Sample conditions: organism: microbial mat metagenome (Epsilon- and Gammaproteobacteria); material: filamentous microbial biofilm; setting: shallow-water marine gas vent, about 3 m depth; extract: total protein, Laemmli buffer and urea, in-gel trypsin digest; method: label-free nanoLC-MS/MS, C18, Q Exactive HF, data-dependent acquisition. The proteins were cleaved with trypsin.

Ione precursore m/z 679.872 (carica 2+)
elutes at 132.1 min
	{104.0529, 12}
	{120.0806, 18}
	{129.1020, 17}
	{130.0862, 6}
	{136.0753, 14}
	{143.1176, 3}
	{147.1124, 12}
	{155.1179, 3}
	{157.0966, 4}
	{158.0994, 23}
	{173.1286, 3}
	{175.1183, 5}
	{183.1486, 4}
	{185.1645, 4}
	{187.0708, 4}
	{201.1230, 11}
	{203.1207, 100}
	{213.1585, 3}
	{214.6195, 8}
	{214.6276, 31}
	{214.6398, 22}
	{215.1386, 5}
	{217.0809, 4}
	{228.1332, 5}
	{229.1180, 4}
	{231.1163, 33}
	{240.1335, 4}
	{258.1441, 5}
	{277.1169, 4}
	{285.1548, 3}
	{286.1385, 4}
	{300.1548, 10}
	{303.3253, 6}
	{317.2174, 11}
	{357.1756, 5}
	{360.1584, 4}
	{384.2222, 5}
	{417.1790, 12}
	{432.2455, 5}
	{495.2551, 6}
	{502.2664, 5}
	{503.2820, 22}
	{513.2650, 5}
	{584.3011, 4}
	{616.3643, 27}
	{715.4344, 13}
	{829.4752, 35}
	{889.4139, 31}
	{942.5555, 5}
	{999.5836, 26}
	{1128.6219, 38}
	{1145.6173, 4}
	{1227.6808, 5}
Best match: MVEGINVLADAVK (99%)
Mods: none; Elemental formula: C59H103N15O19S; Bond coverage: 11 of 12; Measured neutral mass: 1357.729 Da; Order not shown by the fragments: A11-V12
Assignments:
imm M	104.0529
y1-H2O	129.1020
y1-NH3	130.0862
y1	147.1124
int. VL-CO	185.1645
int. EG	187.0708
int. VE-CO	201.1230
a2	203.1207
int. VL	213.1585
int. IN	228.1332
int. VE	229.1180
b2	231.1163
int. GIN	285.1548
int. VEG	286.1385
int. EGI	300.1548
y3	317.2174
int. ADAV	357.1756
b3	360.1584
int. GINV	384.2222
b4	417.1790
y4	432.2455
y5	503.2820
y6	616.3643
y7	715.4344
y8	829.4752
y9	942.5555
y10	999.5836
y11	1128.6219
y12	1227.6808